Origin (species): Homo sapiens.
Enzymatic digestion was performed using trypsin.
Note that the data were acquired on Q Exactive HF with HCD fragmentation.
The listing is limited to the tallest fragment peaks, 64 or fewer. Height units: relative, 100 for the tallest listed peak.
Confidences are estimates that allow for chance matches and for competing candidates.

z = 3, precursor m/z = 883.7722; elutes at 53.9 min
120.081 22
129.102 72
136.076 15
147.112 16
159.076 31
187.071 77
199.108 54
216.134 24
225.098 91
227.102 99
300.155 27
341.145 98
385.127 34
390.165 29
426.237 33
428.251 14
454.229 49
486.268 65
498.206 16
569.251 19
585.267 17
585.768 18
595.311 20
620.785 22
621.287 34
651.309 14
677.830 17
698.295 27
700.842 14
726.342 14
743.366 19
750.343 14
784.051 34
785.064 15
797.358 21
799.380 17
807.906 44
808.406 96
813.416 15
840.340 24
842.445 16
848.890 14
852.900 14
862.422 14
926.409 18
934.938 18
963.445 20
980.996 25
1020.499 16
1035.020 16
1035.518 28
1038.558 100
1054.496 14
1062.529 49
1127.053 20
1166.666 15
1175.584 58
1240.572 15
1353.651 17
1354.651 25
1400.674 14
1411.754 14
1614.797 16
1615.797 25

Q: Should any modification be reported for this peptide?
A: No.

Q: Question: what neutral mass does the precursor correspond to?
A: The calculation (m/z − 1.00728) × 3 returns 2648.295 Da.

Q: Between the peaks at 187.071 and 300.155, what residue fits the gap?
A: Spacing 113.084 -> leucine or isoleucine (L/I), residue mass 113.084.

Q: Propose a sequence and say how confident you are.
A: DALPEYSTFDVNMKPVVQEPNQK (99%)

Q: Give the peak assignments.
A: 120.081 immonium F, 129.102 y1-H2O, 136.076 immonium Y, 147.112 y1, 159.076 a2, 187.071 b2, 300.155 b3, 341.145 internal-EPN, 390.165 internal-PEY, 454.229 internal-VQEP, 486.268 y4, 726.342 y6-NH3, 743.366 y6, 784.051 y20+++, 797.358 b14-H2O++, 813.416 y14++, 842.445 y7, 980.996 y17++, 1038.558 y9, 1062.529 y18++, 1127.053 y19++, 1166.666 y10, 1175.584 y20++, 1411.754 y12